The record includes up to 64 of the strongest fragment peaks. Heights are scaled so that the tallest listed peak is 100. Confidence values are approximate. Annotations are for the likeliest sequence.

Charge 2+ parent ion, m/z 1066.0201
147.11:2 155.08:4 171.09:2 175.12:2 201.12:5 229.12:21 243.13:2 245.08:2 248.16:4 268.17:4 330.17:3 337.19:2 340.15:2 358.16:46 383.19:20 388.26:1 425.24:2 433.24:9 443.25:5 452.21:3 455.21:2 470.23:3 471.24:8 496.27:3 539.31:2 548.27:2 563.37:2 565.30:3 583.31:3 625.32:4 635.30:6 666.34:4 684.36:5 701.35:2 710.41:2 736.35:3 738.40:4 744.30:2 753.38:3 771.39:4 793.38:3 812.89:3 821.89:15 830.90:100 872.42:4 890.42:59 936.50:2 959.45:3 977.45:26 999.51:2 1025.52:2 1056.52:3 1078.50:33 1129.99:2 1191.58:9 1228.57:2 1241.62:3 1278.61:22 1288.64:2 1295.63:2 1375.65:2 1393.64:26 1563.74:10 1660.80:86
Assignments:
* 147.11 = y1
* 155.08 = PG internal
* 201.12 = a2
* 229.12 = b2
* 243.13 = EL internal
* 245.08 = DE internal
* 248.16 = y2
* 268.17 = LPG internal
* 330.17 = a3
* 340.15 = b3-18
* 358.16 = b3
* 383.19 = PGLD internal
* 433.24 = y4
* 443.25 = a4
* 455.21 = DELP internal
* 470.23 = PGLDS internal
* 471.24 = b4
* 548.27 = y5
* 583.31 = PGLDSL internal
* 625.32 = b6
* 635.30 = y6
* 710.41 = a7
* 736.35 = y7
* 738.40 = b7
* 821.89 = y17-18^2+
* 830.90 = y17^2+
* 872.42 = y9-18
* 890.42 = y9
* 959.45 = y10-18
* 977.45 = y10
* 1078.50 = y11
* 1191.58 = y12
* 1241.62 = b12
* 1278.61 = y13
* 1393.64 = y14
* 1563.74 = y16
* 1660.80 = y17
Candidate sequences:
1) LDELPGLDSLTSPGTSDGQTK | 99%
Calculated monoisotopic mass: 2130.0328 Da; Precursor mass error: -3.4 ppm; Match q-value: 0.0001; Observed mass: 2130.026 Da; Residues the ladder does not order: L1-D2, P13-G14, G18-Q19

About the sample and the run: Species sampled: Arabidopsis thaliana. Sample details: strain: PSB-D; material: cell suspension culture. The digestion used trypsin. The data come from Q Exactive.